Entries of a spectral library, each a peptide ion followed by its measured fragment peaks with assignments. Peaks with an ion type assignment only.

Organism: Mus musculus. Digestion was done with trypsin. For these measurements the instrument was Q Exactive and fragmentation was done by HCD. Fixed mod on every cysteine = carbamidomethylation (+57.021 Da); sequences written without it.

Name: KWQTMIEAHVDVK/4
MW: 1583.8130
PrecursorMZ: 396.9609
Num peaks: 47
110.07 30 imm H
129.10 68 y1-H2O
130.09 31 y1-NH3
147.11 55 y1
159.09 8 imm W
181.11 5 y3^2
209.10 15 internal-AH
212.10 4 internal-QT-H2O
215.14 25 internal-IE-CO
217.14 19 internal-MI-CO
228.17 11 y2-H2O
229.15 2 y2-NH3
230.11 6 internal-QT
237.13 7 internal-HV
243.14 19 internal-IE
245.13 3 internal-MI
246.18 100 y2
263.64 8 b4-H2O^2
298.16 11 b2-NH3
299.17 6 y5^2
308.17 8 internal-AHV
315.15 7 internal-WQ
315.18 17 b2
320.14 12 internal-EAH-H2O
334.69 14 y6^2
338.15 18 internal-EAH
352.16 22 internal-HVD
361.21 12 y3
390.21 22 y7-H2O^2
399.22 11 y7^2
416.19 5 internal-WQT
425.23 4 b3-H2O
426.22 7 b3-NH3
437.22 7 internal-EAHV
443.24 16 b3
451.23 11 internal-IEAH
455.75 22 y8^2
460.28 15 y4
526.28 31 b4-H2O
544.29 37 b4
597.34 16 y5
657.32 5 b5-H2O
668.37 33 y6
675.33 7 b5
779.40 6 y7-H2O
797.42 28 y7
910.50 4 y8
Conf.: almost certain, 99%

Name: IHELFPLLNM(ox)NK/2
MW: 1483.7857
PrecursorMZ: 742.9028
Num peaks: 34
110.07 48 imm H
120.08 26 imm F
129.10 32 y1-H2O
130.09 11 y1-NH3
147.11 21 y1
223.15 15 a2
249.10 3 internal-HE-H2O
251.15 100 b2
261.16 5 y2
267.11 11 internal-HE
362.18 12 b3-H2O
380.19 89 b3
408.19 18 y3
465.28 3 a4
493.28 34 b4
505.21 3 y4-NH3
522.24 14 y4
527.26 13 internal-HELF
612.35 11 a5
635.32 14 y5
640.35 30 b5
654.36 13 y11-CH4SO^2
677.35 3 y11-H2O^2
686.36 35 y11^2
828.43 8 y7-NH3
845.46 79 y7
850.49 3 b7
975.50 4 y8-NH3
992.52 38 y8
1105.62 20 y9
1170.65 20 y10-CH4SO
1216.63 4 y10-H2O
1217.62 4 y10-NH3
1234.65 38 y10
Conf.: almost certain, 99%

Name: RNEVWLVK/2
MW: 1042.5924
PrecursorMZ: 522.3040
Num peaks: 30
84.08 36 imm K-NH3
86.10 72 imm L/I
101.11 1 imm K
102.06 1 imm E
129.10 52 y1-H2O
130.09 50 y1-NH3
147.11 100 y1
159.09 18 imm W
185.17 1 internal-LV-CO
213.16 1 internal-LV
228.17 7 y2-H2O
229.15 1 y2-NH3
246.18 52 y2
300.17 1 internal-WL
343.18 20 b5^2
359.27 7 y3
399.72 6 b6^2
400.19 8 b3
499.26 29 b4
513.79 11 precursor-NH3^2
545.35 2 y4
657.35 5 a5
668.32 2 b5-NH3
685.34 69 b5
770.43 28 a6
781.40 2 b6-NH3
798.43 100 b6
869.50 20 a7
880.48 1 b7-NH3
897.50 39 b7
Conf.: almost certain, 99%